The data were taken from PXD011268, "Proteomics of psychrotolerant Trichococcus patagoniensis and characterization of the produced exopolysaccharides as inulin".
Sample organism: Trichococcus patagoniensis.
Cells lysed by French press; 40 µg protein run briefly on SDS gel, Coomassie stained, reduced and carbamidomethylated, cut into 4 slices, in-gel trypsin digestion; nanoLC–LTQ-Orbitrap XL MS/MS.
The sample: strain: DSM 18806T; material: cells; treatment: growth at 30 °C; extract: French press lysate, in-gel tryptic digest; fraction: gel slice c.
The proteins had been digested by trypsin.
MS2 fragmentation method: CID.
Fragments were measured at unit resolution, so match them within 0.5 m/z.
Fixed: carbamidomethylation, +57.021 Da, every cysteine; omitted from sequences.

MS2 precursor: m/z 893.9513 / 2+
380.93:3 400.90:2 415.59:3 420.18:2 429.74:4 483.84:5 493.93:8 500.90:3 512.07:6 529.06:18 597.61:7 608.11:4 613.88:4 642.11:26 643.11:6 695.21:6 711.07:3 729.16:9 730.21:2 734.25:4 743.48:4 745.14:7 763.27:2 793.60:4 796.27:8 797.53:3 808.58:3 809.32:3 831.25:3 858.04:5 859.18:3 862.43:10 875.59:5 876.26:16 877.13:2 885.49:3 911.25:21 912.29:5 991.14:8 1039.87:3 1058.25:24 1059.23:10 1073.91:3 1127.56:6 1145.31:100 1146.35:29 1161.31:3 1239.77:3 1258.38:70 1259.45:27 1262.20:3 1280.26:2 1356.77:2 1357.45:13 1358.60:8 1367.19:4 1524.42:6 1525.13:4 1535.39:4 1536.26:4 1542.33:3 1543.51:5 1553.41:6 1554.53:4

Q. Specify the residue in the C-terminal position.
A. Lysine, K.

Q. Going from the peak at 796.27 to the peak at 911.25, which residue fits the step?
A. A difference of 114.98 is observed; it matches aspartate (D), residue mass 115.03.

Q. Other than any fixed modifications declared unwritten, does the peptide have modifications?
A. No reportable modification.

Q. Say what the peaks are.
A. 420.18 y4, 512.07 b5-NH3, 529.06 b5, 608.11 y6, 642.11 b6, 643.11 b6 iso1, 695.21 y7, 729.16 b7, 730.21 b7 iso1, 796.27 y8, 876.26 b8, 877.13 b8 iso1, 911.25 y9, 912.29 y9 iso1, 991.14 b9, 1058.25 y10, 1059.23 y10 iso1, 1145.31 y11, 1146.35 y11 iso1, 1161.31 b11-H2O, 1258.38 y12, 1259.45 y12 iso1, 1280.26 b12, 1357.45 y13, 1358.60 y13 iso1, 1553.41 b15, 1554.53 b15 iso1

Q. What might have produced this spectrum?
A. LGMQVISFDTSTSSVSK (99%)